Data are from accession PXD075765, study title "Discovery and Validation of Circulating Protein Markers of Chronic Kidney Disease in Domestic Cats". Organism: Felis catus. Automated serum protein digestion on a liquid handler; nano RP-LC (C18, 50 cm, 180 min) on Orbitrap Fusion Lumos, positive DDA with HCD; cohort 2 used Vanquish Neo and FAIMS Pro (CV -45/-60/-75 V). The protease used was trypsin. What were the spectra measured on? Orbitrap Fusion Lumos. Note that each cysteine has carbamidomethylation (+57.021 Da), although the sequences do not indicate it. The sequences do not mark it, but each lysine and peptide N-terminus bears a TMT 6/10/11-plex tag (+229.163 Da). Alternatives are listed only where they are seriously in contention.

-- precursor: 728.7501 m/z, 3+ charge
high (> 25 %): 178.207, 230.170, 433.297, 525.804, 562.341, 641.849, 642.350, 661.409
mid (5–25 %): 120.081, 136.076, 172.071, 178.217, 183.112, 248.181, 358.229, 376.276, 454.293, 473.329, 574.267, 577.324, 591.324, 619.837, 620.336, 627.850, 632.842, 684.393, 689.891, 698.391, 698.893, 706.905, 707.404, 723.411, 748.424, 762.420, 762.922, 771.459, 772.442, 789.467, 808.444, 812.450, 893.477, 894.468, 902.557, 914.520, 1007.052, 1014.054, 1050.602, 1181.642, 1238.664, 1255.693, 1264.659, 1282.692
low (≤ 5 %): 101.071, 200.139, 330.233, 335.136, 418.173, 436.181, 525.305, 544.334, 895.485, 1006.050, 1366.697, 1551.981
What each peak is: {"101.071": "imm(Q)", "136.076": "imm(Y)", "230.170": "tag ion", "330.233": "a(1)", "358.229": "b(1)", "376.276": "y(1)", "433.297": "y(2)", "525.804": "b(5) 2+", "544.334": "y(3)-H2O", "562.341": "y(3)", "591.324": "b(6) 2+", "632.842": "b(7)-H2O 2+", "641.849": "b(7) 2+", "642.350": "b(7) 2+ M+1", "661.409": "y(4)", "698.391": "b(8) 2+", "698.893": "b(8) 2+ M+1", "762.420": "b(9) 2+", "771.459": "y(5)-H2O", "772.442": "y(5)-NH3", "789.467": "y(5)", "902.557": "y(6)", "1050.602": "b(5)", "1181.642": "b(6)", "1282.692": "b(7)"}
Match: QKGYDMTIQVEGK
Confidence in the match: secure
Modified residues: only the fixed ones
Formula: C88[13C]12H165N20[15N]3O28S
Calculated mass: 2183.2229 Da
Precursor error: +2.6 ppm
Matched intensity: 63%
Bonds covered: 9 of 12
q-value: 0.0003
From protein: Pregnancy zone protein-like (PZP, A0ABI7YCX2)
Order not fixed by the main ion series: K2-D5